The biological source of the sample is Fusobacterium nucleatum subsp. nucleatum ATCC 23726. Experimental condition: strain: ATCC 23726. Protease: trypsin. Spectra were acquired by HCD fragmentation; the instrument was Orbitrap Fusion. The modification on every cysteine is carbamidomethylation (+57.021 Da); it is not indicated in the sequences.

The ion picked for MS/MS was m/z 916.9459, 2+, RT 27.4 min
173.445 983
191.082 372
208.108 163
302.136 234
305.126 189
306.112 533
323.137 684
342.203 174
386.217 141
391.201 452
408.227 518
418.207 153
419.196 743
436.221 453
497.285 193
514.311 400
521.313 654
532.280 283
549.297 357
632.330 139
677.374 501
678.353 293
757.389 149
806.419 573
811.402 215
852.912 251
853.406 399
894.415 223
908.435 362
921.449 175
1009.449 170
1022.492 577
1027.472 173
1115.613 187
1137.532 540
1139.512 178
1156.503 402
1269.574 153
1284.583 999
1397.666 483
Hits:
* KGDIIFDTDEYPNRK with a sodium ion in place of a proton (+21.982 Da) (unlocalised) 90%
Protein: Acetyl-CoA C-acetyltransferase (atoB, D5RE94) | Taxon: Fusobacterium nucleatum | Neutral mass: 1831.877 Da
Ions assigned: 305.13: b3-H2O | 306.11: b3-NH3 | 323.14: b3 | 418.21: b4-H2O | 419.20: b4-NH3 | 436.22: b4 | 497.29: y4-NH3 | 514.31: y4 | 532.28: b5-NH3 | 549.30: b5 | 677.37: y5 | 678.35: b6-H2O | 806.42: y6 | 811.40: b7 | 852.91: y14 2+ | 853.41: y14 2+ 13C | 894.42: b8-H2O | 908.44: precursor-NH3 2+ | 921.45: y7 | 1009.45: b9-H2O | 1022.49: y8 | 1027.47: b9 | 1137.53: y9 | 1156.50: b10 | 1284.58: y10 | 1397.67: y11